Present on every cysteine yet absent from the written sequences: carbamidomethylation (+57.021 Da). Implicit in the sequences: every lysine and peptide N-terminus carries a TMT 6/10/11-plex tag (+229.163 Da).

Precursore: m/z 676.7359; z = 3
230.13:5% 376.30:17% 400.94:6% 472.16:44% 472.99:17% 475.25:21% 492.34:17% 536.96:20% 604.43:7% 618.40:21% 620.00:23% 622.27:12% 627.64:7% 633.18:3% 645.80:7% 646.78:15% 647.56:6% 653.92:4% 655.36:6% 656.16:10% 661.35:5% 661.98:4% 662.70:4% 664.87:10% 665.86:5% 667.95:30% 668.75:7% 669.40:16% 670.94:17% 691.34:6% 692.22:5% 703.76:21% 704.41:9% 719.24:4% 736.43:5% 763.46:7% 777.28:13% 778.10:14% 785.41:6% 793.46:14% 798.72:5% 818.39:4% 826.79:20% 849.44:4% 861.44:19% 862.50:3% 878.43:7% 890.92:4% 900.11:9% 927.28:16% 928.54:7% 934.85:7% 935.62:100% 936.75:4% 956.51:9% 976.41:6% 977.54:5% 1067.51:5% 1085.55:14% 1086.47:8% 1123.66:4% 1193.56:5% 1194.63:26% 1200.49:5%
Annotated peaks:
mz,ion
376.30,y1 +K
475.25,y2 +V
622.27,y3 +F
736.43,y4 +N
793.46,y5 +G
956.51,y6 +Y
1085.55,y7 +E
1200.49,y8 +D
472.16,b4^2+
536.96,b5^2+ +E
618.40,b6^2+ +Y
646.78,b7^2+ +G
703.76,b8^2+ +N
777.28,b9^2+ +F
826.79,b10^2+ +V
604.43,y3-H2O
1067.51,y7-H2O
670.94,prec-H2O^3+
1086.47,y7 M+1
ID: KQIDEYGNFVK
Probability correct: 99%
Formula: C85[13C]12H153N18[15N]3O25; Intensity explained: 38%; Bonds covered: 8 of 10; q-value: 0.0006; From protein: Aspartate--tRNA ligase (aspS, Q8XCI7); Residues: 332-342; Precursor neutral mass: 2027.186 Da; Residues whose order the peaks leave open: K1-I3

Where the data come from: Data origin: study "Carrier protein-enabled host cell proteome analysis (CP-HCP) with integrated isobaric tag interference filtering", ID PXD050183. This sample is of Escherichia coli origin. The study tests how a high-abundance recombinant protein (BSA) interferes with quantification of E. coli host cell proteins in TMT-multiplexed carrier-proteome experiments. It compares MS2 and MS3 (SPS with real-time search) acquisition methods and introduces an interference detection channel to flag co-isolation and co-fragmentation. The sample: strain: DH5-alpha; material: cell lysate digest; medium: LB broth. Proteolysis was carried out with trypsin. Which instrument and fragmentation? Orbitrap Fusion and CID. Fragment tolerance: 0.5 m/z.